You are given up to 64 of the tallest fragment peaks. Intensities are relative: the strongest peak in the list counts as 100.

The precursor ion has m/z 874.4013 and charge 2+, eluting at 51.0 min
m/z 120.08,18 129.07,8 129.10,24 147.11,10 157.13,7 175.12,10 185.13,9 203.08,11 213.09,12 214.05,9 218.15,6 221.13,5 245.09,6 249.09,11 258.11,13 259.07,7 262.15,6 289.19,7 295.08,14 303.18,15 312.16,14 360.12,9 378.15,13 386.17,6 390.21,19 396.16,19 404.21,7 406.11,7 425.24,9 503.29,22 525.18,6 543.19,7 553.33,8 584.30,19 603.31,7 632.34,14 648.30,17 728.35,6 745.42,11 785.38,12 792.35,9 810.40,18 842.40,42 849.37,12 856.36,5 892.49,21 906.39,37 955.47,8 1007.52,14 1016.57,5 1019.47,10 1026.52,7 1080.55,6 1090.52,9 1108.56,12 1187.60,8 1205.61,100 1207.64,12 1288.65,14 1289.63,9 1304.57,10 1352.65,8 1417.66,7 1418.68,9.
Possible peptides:
* FTM[Oxidation]M[Oxidation]PTDFLELGASR (prob. 0.90)
Modifications: oxidation on M3 and oxidation on M4
Elemental formula: C76H118N18O25S2
Calculated monoisotopic mass: 1746.7957 Da
Mass error: -4.4 ppm
Share of listed intensity explained: 46%
Bonds covered: 11 of 14
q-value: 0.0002
Ion assignments: {"y1": 175.12, "y2": 262.15, "y4": 390.21, "y5": 503.29, "y6": 632.34, "y7": 745.42, "y8": 892.49, "y9": 1007.52, "y10": 1108.56, "y11": 1205.61, "y11++": 603.31, "y12": 1352.65, "b3": 396.16, "b4": 543.19, "y11-H2O": 1187.60, "y12-CH4SO": 1288.65, "y14-NH3++": 792.35, "b3-H2O": 378.15, "b4-H2O": 525.18, "a2": 221.13, "precursor-CH4SO++": 842.40, "immonium F": 120.08}

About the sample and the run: Proteins were proteolysed with trypsin. Measured on Q Exactive (HCD).